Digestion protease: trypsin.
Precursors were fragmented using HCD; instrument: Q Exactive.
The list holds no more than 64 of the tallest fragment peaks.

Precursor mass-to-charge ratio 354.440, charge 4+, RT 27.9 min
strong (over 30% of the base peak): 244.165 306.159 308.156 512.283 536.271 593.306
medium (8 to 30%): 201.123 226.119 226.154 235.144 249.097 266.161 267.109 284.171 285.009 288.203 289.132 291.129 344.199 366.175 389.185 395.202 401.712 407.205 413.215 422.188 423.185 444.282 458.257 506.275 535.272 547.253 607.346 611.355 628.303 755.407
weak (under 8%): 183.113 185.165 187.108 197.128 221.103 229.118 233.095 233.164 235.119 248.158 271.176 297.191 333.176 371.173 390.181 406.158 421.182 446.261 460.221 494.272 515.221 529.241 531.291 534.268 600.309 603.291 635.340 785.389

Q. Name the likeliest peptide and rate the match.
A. KMEASLGSVVEHK 99%

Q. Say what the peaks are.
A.
266.161  y2-H2O
284.171  y2
371.173  b3-H2O
389.185  b3
395.202  y3-H2O
413.215  y3
460.221  b4
494.272  y4-H2O
512.283  y4
529.241  b5-H2O
547.253  b5
611.355  y5
755.407  y7

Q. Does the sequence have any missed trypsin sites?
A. After K1; 1 in total.